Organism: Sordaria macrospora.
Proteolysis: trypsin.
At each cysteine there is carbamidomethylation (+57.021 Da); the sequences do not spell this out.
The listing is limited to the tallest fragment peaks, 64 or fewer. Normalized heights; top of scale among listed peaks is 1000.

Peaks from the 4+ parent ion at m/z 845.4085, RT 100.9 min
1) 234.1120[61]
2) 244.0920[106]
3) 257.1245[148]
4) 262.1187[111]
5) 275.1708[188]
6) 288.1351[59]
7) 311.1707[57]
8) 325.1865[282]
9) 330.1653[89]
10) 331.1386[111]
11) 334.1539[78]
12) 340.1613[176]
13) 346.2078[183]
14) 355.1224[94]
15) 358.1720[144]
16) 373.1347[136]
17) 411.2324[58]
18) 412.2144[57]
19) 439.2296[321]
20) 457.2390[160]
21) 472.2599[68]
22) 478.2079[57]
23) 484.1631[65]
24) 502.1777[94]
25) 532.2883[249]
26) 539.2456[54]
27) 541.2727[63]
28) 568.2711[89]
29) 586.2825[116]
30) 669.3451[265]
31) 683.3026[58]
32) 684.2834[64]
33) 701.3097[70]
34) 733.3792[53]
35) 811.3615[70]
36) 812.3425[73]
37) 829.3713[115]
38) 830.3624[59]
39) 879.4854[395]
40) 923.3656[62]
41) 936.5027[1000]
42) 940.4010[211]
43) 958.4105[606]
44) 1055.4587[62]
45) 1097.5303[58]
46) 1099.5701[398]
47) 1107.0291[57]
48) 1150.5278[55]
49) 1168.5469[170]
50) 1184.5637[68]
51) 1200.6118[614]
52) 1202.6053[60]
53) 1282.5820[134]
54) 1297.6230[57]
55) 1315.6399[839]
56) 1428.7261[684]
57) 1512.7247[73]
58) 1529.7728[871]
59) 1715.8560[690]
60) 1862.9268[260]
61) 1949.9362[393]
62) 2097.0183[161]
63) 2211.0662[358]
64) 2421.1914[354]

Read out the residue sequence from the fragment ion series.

The neutral mass of the precursor (m/z 845.4085, 4+) is 3377.605 Da.

y-ion series, C-terminus onward, starting at 19.018 (water plus a proton):
y(n) 275.1708: +256.1530 = a gap, perhaps K + Q
y(n) 346.2078: +71.0370 = A
y(n) 532.2883: +186.0805 = W
y(n) 669.3451: +137.0568 = H
y(n) 879.4854: +210.1403 = a gap, perhaps L/I + P
y(n) 936.5027: +57.0173 = G
y(n) 1099.5701: +163.0674 = Y
y(n) 1200.6118: +101.0417 = T
y(n) 1315.6399: +115.0281 = D
y(n) 1428.7261: +113.0862 = L/I
y(n) 1529.7728: +101.0467 = T
y(n) 1715.8560: +186.0832 = W
y(n) 1862.9268: +147.0708 = F
y(n) 2097.0183: +234.0915 = a gap, perhaps A + Y, or F + S
y(n) 2211.0662: +114.0479 = N
y(n) 2421.1914: +210.1252 = a gap, perhaps L/I + P
Spacing between the final y ion and MH+: 957.42 = unidentified residues

For the b series, read from the N-terminus and start from a proton (1.007):
b(n) 257.1245: +256.1172 = possibly Q + Q
b(n) 358.1720: +101.0475 = T
b(n) 457.2390: +99.0670 = V
b(n) 586.2825: +129.0435 = E
b(n) 701.3097: +115.0272 = D
b(n) 829.3713: +128.0616 = Q
b(n) 958.4105: +129.0392 = E
b(n) 1055.4587: +97.0482 = P
b(n) 1168.5469: +113.0882 = L/I
b(n) 1282.5820: +114.0351 = N

The steps fix (256.1172 Da)TVEDQEPLN(234.0915 Da)FWTLDTYG(210.1403 Da)HWA(256.1530 Da), where a mass stands for residues that they leave open. Mass does not tell L from I, so L stands for either.

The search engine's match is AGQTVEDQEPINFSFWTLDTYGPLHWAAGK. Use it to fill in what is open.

AGQ weighs 256.117, for the gap of 256.1172.
FS weighs 234.100, for the gap of 234.0915.
PL weighs 210.137, for the gap of 210.1403.
AGK weighs 256.154, for the gap of 256.1530.
Its calculated mass is 3377.599 Da, and the precursor gives 3377.605.

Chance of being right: 99%
Fragment matches: 244.0920 int. DQ | 257.1245 b3 | 262.1187 int. NF | 275.1708 y3 | 288.1351 int. WT | 325.1865 int. PIN | 330.1653 int. TVE | 334.1539 int. FW | 340.1613 b4-18 | 346.2078 y4 | 355.1224 int. EDQ-18 | 358.1720 b4 | 373.1347 int. EDQ | 439.2296 b5-18 | 457.2390 b5 | 502.1777 int. EDQE | 532.2883 y5 | 568.2711 b6-18 | 586.2825 b6 | 669.3451 y6 | 683.3026 b7-18 | 684.2834 b7-17 | 701.3097 b7 | 811.3615 b8-18 | 812.3425 b8-17 | 829.3713 b8 | 879.4854 y8 | 936.5027 y9 | 940.4010 b9-18 | 958.4105 b9 | 1055.4587 b10 | 1097.5303 y19-17(2+) | 1099.5701 y10 | 1150.5278 b11-18 | 1168.5469 b11 | 1200.6118 y11 | 1282.5820 b12 | 1297.6230 y12-18 | 1315.6399 y12 | 1428.7261 y13 | 1529.7728 y14 | 1715.8560 y15 | 1862.9268 y16 | 1949.9362 y17 | 2097.0183 y18 | 2211.0662 y19 | 2421.1914 y21